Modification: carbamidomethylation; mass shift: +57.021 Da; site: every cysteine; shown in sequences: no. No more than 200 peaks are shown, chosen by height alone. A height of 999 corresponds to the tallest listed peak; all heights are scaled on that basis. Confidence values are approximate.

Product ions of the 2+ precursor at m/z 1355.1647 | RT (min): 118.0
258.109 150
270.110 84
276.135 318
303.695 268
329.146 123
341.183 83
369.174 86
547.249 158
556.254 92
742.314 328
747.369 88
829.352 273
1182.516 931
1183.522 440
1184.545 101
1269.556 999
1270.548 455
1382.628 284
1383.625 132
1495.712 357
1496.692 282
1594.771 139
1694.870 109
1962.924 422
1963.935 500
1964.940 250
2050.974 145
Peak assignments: 556.254 y4, 742.314 y5, 829.352 y6, 1182.516 y10, 1269.556 y11, 1382.628 y12, 1495.712 y13, 1594.771 y14, 1962.924 y18, 747.369 b7, 369.174 internal-PGDV, 1183.522 y10 13C, 1383.625 y12 13C, 1963.935 y18 13C, 1964.940 y18 13C2
Interpretation: IAFQEASPGDVVLLSPANASWDMYK 0.90
Calculated monoisotopic mass: 2708.3156 Da | Share of listed intensity explained: 70% | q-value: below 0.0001 | Protein: UDP-N-acetylmuramoylalanine--D-glutamate ligase (murD, Q8DVE3) | Species: Streptococcus mutans | Precursor neutral mass: 2708.315 Da | Residues whose order the peaks leave open: I1-S7, P8-V11, P16-A19, D22-K25

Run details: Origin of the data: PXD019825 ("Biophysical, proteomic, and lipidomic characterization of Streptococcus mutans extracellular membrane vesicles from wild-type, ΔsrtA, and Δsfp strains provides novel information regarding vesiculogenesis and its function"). The sample originates from Streptococcus mutans serotype C. Experimental condition: material: cytoplasmic membrane; medium: Terleckyj defined medium; genotype: srtA deletion. Digestion enzyme: trypsin. Measurements were performed with Q Exactive HF as the instrument.